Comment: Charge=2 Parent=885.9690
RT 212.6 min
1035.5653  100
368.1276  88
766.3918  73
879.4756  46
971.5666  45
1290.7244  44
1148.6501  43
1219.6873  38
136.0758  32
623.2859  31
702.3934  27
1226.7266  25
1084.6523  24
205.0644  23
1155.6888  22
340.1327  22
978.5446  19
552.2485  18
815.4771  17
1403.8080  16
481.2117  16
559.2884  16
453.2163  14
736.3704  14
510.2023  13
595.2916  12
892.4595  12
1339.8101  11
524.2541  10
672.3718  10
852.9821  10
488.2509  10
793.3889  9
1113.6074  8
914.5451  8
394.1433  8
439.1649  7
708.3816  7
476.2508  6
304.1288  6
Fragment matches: 766.3918 y6, 879.4756 y7, 978.5446 y8, 1035.5653 y9, 1148.6501 y10, 1219.6873 y11, 1290.7244 y12, 1403.8080 y13, 205.0644 b2, 368.1276 b3, 481.2117 b4, 552.2485 b5, 623.2859 b6, 736.3704 b7, 793.3889 b8, 892.4595 b9, 702.3934 y6-CH4SO, 815.4771 y7-CH4SO, 914.5451 y8-CH4SO, 971.5666 y9-CH4SO, 1084.6523 y10-CH4SO, 1155.6888 y11-CH4SO, 1226.7266 y12-CH4SO, 1339.8101 y13-CH4SO, 304.1288 b3-CH4SO, 488.2509 b5-CH4SO, 559.2884 b6-CH4SO, 672.3718 b7-CH4SO, 340.1327 a3, 453.2163 a4, 524.2541 a5, 595.2916 a6, 136.0758 imm(Y)
Top candidate: M(+15.99)GYIAALGVLPSFM(+15.99)IR [99%]
PTMs: oxidation on M1 and oxidation on M14 | Elemental formula: C81H131N19O21S2 | Calculated mass: 1769.9208 Da | Error: +1.5 ppm | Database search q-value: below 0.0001 | From protein: Tubulin-specific chaperone D (Tbcd, Q9VQ78) | Organism: Drosophila melanogaster | Measured neutral mass: 1769.923 Da

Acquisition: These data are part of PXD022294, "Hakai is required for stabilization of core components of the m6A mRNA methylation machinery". The biological source of the sample is Drosophila melanogaster. Recorded for this sample: strain: S2R+; material: cells; genotype: control knockdown (lacZ dsRNA). Proteins were subjected to digestion with trypsin. The mass spectrometer used was Q Exactive Plus, with HCD as the fragmentation method.